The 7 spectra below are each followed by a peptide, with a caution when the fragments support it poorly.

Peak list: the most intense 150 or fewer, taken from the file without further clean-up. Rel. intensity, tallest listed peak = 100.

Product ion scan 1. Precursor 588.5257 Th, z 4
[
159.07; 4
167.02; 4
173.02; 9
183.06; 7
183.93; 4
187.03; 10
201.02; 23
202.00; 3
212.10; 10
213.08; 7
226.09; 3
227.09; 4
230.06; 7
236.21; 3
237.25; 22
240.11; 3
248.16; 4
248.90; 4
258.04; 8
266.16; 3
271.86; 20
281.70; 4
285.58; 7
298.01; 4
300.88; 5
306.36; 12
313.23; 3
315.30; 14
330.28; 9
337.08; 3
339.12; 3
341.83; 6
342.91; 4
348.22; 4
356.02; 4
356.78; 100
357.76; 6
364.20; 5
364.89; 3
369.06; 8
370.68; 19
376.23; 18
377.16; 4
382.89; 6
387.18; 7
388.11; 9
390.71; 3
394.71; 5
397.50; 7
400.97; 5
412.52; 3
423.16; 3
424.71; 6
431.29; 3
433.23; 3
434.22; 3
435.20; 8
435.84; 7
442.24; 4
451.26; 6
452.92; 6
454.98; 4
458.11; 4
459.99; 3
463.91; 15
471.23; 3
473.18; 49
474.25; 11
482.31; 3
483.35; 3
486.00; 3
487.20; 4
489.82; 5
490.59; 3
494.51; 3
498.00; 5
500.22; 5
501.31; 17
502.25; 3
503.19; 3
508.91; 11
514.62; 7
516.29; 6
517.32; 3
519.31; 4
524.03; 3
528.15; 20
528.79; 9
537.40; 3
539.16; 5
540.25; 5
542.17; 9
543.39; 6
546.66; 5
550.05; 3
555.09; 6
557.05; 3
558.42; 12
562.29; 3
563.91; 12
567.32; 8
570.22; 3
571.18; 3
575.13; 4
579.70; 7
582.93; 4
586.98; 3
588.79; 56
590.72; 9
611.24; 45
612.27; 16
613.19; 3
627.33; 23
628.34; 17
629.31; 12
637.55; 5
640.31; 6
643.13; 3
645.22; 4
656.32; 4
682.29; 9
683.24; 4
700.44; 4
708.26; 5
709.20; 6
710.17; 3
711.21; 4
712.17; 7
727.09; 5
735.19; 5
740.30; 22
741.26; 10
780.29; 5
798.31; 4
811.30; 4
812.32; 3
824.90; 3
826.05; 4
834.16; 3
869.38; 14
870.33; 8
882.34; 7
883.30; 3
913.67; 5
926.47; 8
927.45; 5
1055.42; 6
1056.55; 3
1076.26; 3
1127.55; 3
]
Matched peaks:
| m/z | ion |
|---|---|
| 376.23 | y1 |
| 473.18 | y2 |
| 237.25 | y2^2 |
| 640.31 | y3 |
| 798.31 | y5 |
| 1127.55 | y8 |
| 388.11 | b2 |
| 501.31 | b3 |
| 558.42 | b4 |
| 271.86 | y3-H3PO4^2 |
| 315.30 | y4-H3PO4^2 |
| 700.44 | y5-H3PO4 |
| 590.72 | y9-H2O^2 |
| 627.33 | b5-H3PO4 |
| 740.30 | b6-H3PO4 |
| 869.38 | b7-H3PO4 |
| 528.15 | b9-H3PO4^2 |
| 563.91 | b10-H3PO4^2 |
| 377.16 | y1 13C |
| 474.25 | y2 13C |
| 502.25 | b3 13C |
| 741.26 | b6-H3PO4 13C |
| 870.33 | b7-H3PO4 13C |
Rank 1: [TMT6plex]-ASLGS[Phospho]LEGEAEAEASS[Phospho]PK[TMT6plex]
Estimated probability: 0.99
Theoretical neutral mass: 2350.0748 Da
Error: -0.5 ppm
Bond coverage: 8 of 17
Protein: Neuroblast differentiation-associated protein AHNAK (AHNAK, Q09666)
Order not shown by the fragments: A1-S2, S5-A10, E11-E13, A14-S15

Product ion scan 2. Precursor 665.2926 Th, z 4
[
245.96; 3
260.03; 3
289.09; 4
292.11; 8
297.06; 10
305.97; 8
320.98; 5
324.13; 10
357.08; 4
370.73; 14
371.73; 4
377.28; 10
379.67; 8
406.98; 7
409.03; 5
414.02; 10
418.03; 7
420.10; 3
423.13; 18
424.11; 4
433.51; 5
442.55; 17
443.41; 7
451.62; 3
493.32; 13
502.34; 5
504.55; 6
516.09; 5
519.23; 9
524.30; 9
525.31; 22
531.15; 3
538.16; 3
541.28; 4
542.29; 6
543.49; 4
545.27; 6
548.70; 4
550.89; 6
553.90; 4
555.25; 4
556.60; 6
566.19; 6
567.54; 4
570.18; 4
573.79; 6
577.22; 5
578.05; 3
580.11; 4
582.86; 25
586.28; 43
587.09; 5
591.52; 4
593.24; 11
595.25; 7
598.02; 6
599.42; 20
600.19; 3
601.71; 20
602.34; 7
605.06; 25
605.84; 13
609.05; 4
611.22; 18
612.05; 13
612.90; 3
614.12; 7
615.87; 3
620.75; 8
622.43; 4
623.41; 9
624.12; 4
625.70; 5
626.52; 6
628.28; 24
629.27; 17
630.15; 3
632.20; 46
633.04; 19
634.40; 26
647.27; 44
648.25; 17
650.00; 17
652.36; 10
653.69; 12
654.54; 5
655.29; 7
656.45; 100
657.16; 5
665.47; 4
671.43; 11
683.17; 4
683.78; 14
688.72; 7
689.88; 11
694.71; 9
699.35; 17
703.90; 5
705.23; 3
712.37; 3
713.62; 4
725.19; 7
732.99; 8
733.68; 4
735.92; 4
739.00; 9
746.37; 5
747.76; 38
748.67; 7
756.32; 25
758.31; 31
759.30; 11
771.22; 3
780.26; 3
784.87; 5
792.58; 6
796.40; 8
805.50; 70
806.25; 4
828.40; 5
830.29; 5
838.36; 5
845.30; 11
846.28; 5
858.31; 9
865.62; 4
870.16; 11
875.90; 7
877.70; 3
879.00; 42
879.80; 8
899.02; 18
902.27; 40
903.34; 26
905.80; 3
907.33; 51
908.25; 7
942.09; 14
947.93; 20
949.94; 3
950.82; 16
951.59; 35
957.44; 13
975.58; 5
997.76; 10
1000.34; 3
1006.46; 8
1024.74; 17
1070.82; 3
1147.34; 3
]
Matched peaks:
| m/z | ion |
|---|---|
| 289.09 | y2 |
| 519.23 | y4 |
| 647.27 | y5 |
| 324.13 | y5^2 |
| 746.37 | y6 |
| 653.69 | y10^2 |
| 747.76 | y12^2 |
| 805.50 | y13^2 |
| 879.00 | y14^2 |
| 586.28 | y14^3 |
| 907.33 | y15^2 |
| 950.82 | y16^2 |
| 634.40 | y16^3 |
| 1024.74 | y17^2 |
| 377.28 | b1 |
| 524.30 | b2 |
| 611.22 | b3 |
| 758.31 | b4 |
| 845.30 | b5 |
| 902.27 | b6 |
| 1006.46 | b15^2 |
| 756.32 | y13-H3PO4^2 |
| 593.24 | b3-H2O |
| 947.93 | b14-H2O^2 |
| 648.25 | y5 13C |
| 759.30 | b4 13C |
| 846.28 | b5 13C |
| 903.34 | b6 13C |
Rank 1: [TMT6plex]-M[Oxidation]FSFSGFDSTNQHT[Phospho]VQTENR
Estimated probability: 0.75
Runners-up: [TMT6plex]-M[Oxidation]FSFSGFDST[Phospho]NQHTVQTENR (0.20)
Protein: DnaJ homolog subfamily B member 9 (DNAJB9, Q9UBS3)

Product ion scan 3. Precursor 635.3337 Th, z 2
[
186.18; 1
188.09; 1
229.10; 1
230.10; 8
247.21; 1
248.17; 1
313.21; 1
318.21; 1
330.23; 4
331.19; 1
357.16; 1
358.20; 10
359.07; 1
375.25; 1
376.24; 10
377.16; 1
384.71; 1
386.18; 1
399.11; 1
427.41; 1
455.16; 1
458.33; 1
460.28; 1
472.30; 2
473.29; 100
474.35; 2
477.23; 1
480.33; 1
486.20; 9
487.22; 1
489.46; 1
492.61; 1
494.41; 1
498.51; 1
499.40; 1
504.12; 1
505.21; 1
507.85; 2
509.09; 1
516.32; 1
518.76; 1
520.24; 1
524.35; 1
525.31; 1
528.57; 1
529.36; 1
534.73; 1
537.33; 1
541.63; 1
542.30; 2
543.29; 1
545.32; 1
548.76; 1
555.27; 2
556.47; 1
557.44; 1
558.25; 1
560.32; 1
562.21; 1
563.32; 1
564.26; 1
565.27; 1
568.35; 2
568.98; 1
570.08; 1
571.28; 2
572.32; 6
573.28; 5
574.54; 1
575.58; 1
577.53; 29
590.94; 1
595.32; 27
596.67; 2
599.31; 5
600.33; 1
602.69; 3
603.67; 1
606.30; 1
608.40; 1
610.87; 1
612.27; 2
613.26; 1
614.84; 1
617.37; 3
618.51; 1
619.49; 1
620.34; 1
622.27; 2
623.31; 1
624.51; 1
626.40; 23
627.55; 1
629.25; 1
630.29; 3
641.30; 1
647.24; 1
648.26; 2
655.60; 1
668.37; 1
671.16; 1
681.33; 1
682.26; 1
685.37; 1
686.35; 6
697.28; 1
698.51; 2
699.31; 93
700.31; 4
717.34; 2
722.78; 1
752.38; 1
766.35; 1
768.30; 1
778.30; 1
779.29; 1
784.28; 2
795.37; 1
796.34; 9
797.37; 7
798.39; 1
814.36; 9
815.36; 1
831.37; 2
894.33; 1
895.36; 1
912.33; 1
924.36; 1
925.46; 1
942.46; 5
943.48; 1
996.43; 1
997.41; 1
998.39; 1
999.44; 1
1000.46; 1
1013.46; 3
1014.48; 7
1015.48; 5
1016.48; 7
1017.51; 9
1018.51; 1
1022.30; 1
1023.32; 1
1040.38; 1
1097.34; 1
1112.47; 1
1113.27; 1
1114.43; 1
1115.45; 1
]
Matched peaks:
| m/z | ion |
|---|---|
| 376.24 | y1 |
| 473.29 | y2 |
| 358.20 | b1 |
| 486.20 | b2 |
| 573.28 | b3 |
| 630.29 | b4 |
| 542.30 | y3-H3PO4 |
| 599.31 | y4-H3PO4 |
| 686.35 | y5-H3PO4 |
| 814.36 | y6-H3PO4 |
| 699.31 | b5-H3PO4 |
| 796.34 | b6-H3PO4 |
| 330.23 | a1 |
| 626.40 | prec-H2O^2 |
| 359.07 | b1 13C |
| 377.16 | y1 13C |
| 474.35 | y2 13C |
| 487.22 | b2 13C |
| 543.29 | y3-H3PO4 13C |
| 600.33 | y4-H3PO4 13C |
| 700.31 | b5-H3PO4 13C |
| 815.36 | y6-H3PO4 13C |
Rank 1: [TMT6plex]-QQSGS[Phospho]PK[TMT6plex]
Estimated probability: 0.99
Theoretical neutral mass: 1268.6532 Da
Error: -0.2 ppm
Bond coverage: 6 of 6
Protein: CDKN2A-interacting protein (CDKN2AIP, Q9NXV6)
Order not shown by the fragments: none

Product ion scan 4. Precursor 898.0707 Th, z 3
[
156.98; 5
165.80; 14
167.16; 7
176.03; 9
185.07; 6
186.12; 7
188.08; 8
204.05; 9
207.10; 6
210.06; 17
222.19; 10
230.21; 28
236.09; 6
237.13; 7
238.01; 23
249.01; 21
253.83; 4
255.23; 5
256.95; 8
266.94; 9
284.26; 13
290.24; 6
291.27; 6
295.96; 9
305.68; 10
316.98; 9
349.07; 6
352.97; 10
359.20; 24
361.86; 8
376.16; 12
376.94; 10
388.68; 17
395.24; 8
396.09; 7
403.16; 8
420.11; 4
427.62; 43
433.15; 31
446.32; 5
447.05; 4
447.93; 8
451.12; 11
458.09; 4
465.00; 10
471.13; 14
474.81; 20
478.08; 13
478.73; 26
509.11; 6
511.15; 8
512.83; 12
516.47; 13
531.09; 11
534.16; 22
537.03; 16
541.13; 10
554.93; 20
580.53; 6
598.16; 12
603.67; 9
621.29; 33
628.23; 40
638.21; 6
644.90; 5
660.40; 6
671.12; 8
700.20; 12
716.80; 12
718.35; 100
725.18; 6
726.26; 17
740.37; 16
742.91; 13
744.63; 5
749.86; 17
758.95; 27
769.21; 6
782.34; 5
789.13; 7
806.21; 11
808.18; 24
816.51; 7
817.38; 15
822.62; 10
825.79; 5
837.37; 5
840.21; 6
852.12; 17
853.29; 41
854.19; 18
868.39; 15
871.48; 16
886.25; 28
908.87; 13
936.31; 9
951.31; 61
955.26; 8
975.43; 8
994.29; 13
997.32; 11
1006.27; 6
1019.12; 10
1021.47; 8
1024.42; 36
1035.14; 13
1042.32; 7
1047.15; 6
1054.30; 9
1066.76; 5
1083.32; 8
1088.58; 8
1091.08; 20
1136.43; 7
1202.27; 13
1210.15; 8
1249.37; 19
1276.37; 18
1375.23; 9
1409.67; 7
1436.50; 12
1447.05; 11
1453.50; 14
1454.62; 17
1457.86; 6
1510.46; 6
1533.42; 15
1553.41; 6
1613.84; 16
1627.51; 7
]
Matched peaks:
| m/z | ion |
|---|---|
| 376.16 | y1 |
| 433.15 | y2 |
| 534.16 | y3 |
| 621.29 | y4 |
| 718.35 | y5 |
| 395.24 | y6^2 |
| 871.48 | y15^2 |
| 726.26 | b4 |
| 951.31 | b6 |
| 868.39 | y7-H2O |
| 628.23 | b4-H3PO4 |
| 853.29 | b6-H3PO4 |
| 1021.47 | b8-H3PO4 |
| 1136.43 | b9-H3PO4 |
| 1454.62 | b12-H3PO4 |
| 359.20 | b1 or y1-NH3 |
| 822.62 | y14^2 or y15-H3PO4^2 |
| 854.19 | b6-H3PO4 13C |
Rank 1: [TMT6plex]-ESIS[Phospho]PQPADSAC[Carbamidomethyl]SS[Phospho]PAPSTGK[TMT6plex]
Estimated probability: 0.75
Runners-up: [TMT6plex]-ESIS[Phospho]PQPADSAC[Carbamidomethyl]S[Phospho]SPAPSTGK[TMT6plex] (0.10); [TMT6plex]-ESIS[Phospho]PQPADS[Phospho]AC[Carbamidomethyl]SSPAPSTGK[TMT6plex] (0.05); [TMT6plex]-ES[Phospho]ISPQPADSAC[Carbamidomethyl]SS[Phospho]PAPSTGK[TMT6plex] (0.05)
Protein: Sentrin-specific protease 6 (SENP6, Q9GZR1)

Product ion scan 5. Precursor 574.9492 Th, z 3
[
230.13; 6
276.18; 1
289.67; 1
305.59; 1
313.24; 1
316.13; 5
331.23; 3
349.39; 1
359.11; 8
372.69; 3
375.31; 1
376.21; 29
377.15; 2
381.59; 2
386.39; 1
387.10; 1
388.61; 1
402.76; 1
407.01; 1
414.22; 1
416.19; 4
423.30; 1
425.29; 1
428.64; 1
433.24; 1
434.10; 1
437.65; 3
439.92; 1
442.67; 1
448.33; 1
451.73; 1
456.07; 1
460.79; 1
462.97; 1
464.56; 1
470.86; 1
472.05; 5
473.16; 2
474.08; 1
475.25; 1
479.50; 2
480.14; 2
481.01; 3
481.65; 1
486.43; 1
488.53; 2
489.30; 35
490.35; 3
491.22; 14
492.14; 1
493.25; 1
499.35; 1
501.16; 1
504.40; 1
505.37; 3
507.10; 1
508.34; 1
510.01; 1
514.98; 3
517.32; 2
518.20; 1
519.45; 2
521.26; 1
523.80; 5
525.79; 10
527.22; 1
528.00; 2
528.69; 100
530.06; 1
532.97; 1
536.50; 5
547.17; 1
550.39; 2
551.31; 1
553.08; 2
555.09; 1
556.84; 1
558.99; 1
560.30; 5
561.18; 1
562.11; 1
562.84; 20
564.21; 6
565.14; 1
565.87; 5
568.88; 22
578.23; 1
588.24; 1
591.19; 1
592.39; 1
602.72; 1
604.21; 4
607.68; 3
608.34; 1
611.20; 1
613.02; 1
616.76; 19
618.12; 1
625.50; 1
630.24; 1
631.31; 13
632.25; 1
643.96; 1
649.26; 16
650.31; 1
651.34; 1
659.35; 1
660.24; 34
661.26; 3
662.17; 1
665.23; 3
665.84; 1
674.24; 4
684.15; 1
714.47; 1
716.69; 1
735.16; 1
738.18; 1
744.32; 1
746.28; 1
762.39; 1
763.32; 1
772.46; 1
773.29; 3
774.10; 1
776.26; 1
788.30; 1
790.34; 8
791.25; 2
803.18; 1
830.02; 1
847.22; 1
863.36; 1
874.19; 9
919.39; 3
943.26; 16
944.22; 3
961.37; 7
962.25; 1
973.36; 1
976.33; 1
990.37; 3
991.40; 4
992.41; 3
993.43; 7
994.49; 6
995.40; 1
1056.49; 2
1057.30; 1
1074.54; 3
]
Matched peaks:
| m/z | ion |
|---|---|
| 376.21 | y1 |
| 491.22 | y2 |
| 649.26 | y4 |
| 489.30 | y8^2 |
| 874.19 | b6 |
| 437.65 | b6^2 |
| 961.37 | b7 |
| 616.76 | b10^2 |
| 674.24 | b11^2 |
| 359.11 | y1-NH3 |
| 560.30 | y3-H2O |
| 416.19 | y6-H2O^2 |
| 943.26 | b7-H2O |
| 528.69 | b8-H2O^2 |
| 564.21 | b9-H2O^2 |
| 607.68 | b10-H2O^2 |
| 665.23 | b11-H2O^2 |
| 631.31 | y4-H2O or b3 |
| 568.88 | prec-H2O^3 |
| 377.15 | y1 13C |
| 492.14 | y2 13C |
| 561.18 | y3-H2O 13C |
| 650.31 | y4 13C |
| 944.22 | b7-H2O 13C |
| 962.25 | b7 13C |
Rank 1: [TMT6plex]-S[Phospho]SFDGASLASDK[TMT6plex]
Estimated probability: 0.50
Runners-up: [TMT6plex]-SS[Phospho]FDGASLASDK[TMT6plex] (0.50)
Protein: GRAM domain-containing protein 2B (GRAMD2B, Q96HH9)

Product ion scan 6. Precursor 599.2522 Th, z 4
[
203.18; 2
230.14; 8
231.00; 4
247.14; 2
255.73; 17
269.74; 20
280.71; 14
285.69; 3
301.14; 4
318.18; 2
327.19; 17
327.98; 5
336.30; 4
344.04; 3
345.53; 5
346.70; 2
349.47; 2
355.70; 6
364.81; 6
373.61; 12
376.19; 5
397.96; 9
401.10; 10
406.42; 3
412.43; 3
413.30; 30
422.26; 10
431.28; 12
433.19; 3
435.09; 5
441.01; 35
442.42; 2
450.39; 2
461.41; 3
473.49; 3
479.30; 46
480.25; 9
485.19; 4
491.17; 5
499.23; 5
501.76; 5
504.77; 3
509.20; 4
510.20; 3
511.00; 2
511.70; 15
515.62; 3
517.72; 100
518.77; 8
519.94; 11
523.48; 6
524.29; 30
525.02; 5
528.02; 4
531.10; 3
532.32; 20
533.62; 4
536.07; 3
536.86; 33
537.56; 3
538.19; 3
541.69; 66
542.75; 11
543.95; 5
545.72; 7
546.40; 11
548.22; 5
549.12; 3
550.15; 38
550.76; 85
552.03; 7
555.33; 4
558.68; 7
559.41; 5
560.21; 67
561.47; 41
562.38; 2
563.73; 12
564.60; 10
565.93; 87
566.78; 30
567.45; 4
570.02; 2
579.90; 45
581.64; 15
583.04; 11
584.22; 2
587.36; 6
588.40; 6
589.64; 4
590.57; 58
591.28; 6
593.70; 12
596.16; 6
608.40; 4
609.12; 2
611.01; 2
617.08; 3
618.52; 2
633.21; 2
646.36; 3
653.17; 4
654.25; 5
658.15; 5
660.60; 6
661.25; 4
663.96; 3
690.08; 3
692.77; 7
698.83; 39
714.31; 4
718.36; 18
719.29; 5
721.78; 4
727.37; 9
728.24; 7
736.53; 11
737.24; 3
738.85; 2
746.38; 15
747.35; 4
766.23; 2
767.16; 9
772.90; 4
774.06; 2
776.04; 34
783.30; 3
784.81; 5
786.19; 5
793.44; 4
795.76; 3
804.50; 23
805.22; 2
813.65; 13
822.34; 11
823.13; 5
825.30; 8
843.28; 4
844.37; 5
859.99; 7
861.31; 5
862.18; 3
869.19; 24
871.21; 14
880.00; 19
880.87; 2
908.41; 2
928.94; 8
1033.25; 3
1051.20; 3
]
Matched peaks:
| m/z | ion |
|---|---|
| 301.14 | y2 |
| 844.37 | y5 |
| 871.21 | y13^2 |
| 401.10 | b2 |
| 269.74 | b3^2 |
| 327.19 | b4^2 |
| 825.30 | b6 |
| 413.30 | b6^2 |
| 532.32 | b8^2 |
| 397.96 | b9^3 |
| 441.01 | b10^3 |
| 718.36 | b11^2 |
| 479.30 | b11^3 |
| 776.04 | b12^2 |
| 517.72 | b12^3 |
| 804.50 | b13^2 |
| 536.86 | b13^3 |
| 869.19 | b14^2 |
| 579.90 | b14^3 |
| 698.83 | b15^3 |
| 560.21 | y3-H3PO4 |
| 280.71 | y3-H3PO4^2 |
| 746.38 | y5-H3PO4 |
| 431.28 | y6-H3PO4^2 |
| 736.53 | y11-H3PO4^2 |
| 822.34 | y13-H3PO4^2 |
| 880.00 | y14-H3PO4^2 |
| 747.35 | y5-H3PO4 13C |
Rank 1: [TMT6plex]-NGHDGDTHQEDDGEK[TMT6plex]S[Phospho]D
Estimated probability: 0.99
Theoretical neutral mass: 2392.9811 Da
Error: -0.6 ppm
Bond coverage: 12 of 16
Protein: TLE family member 5 (TLE5, Q08117)
Order not shown by the fragments: N1-G2, G5-D6, T7-H8, S16-D17

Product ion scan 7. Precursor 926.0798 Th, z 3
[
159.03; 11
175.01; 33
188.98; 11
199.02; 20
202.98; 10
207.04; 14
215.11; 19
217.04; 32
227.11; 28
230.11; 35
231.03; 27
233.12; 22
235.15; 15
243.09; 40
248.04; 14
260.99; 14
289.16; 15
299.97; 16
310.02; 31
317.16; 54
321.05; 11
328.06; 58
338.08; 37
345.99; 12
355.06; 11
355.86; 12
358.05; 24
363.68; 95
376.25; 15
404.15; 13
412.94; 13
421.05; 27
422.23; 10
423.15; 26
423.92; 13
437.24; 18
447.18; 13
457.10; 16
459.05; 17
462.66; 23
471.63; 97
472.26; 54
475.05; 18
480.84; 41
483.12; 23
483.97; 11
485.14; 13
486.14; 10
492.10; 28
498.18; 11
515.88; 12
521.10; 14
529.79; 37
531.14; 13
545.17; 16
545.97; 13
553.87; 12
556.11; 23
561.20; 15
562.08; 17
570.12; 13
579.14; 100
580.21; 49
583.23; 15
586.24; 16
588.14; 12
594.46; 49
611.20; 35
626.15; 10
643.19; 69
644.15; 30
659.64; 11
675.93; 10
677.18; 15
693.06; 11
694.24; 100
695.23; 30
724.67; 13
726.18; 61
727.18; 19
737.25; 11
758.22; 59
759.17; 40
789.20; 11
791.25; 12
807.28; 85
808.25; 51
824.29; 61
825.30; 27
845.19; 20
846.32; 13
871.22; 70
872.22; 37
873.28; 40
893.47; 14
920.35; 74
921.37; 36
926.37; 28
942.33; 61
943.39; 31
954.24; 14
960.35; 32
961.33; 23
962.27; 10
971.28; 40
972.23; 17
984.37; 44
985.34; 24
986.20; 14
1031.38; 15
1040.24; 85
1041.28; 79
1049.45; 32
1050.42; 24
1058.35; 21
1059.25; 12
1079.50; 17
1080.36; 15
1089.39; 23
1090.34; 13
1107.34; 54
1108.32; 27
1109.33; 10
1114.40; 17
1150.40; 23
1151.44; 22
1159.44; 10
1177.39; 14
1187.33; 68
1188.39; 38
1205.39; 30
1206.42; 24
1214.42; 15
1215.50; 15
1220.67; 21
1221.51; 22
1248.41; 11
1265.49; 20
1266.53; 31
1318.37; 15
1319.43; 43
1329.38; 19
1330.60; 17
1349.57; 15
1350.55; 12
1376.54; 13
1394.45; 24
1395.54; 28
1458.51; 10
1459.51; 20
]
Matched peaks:
| m/z | ion |
|---|---|
| 175.01 | y1 |
| 338.08 | y2 |
| 485.14 | y3 |
| 243.09 | y3^2 |
| 556.11 | y4 |
| 643.19 | y5 |
| 758.22 | y6 |
| 871.22 | y7 |
| 984.37 | y8 |
| 1214.42 | y10 |
| 1458.51 | y12 |
| 317.16 | b1 |
| 824.29 | b5 |
| 971.28 | b6 |
| 1058.35 | b7 |
| 1205.39 | b8 |
| 321.05 | y2-NH3 |
| 626.15 | y5-NH3 |
| 807.28 | b5-NH3 |
| 873.28 | b6-H3PO4 |
| 960.35 | b7-H3PO4 |
| 1349.57 | b10-H3PO4 |
| 289.16 | a1 |
| 1177.39 | a8 |
| 893.47 | prec-H3PO4^3 |
| 920.35 | prec-H2O^3 |
| 644.15 | y5 13C |
| 808.25 | b5-NH3 13C |
| 825.30 | b5 13C |
| 872.22 | y7 13C |
| 961.33 | b7-H3PO4 13C |
| 972.23 | b6 13C |
| 985.34 | y8 13C |
| 1059.25 | b7 13C |
| 1206.42 | b8 13C |
| 1350.55 | b10-H3PO4 13C |
Rank 1: [TMT6plex]-SPS[Phospho]QDFSFIEDTEILDSAM[Oxidation]YR
Estimated probability: 0.90
Runners-up: [TMT6plex]-S[Phospho]PSQDFSFIEDTEILDSAM[Oxidation]YR (0.05)
Theoretical neutral mass: 2775.2189 Da
Error: -0.5 ppm
Bond coverage: 15 of 20
Protein: 182 kDa tankyrase-1-binding protein (TNKS1BP1, Q9C0C2)
Order not shown by the fragments: P2-D5, E10-D11, T12-E13

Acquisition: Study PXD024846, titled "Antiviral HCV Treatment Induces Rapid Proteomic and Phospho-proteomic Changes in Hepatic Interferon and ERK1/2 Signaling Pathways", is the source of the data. The material is from Homo sapiens. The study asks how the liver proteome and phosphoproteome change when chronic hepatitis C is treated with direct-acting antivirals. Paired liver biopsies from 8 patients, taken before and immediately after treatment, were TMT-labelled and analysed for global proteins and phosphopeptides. Instrument of acquisition: Orbitrap Fusion. Low-resolution MS/MS; allow 0.5 m/z on fragment masses.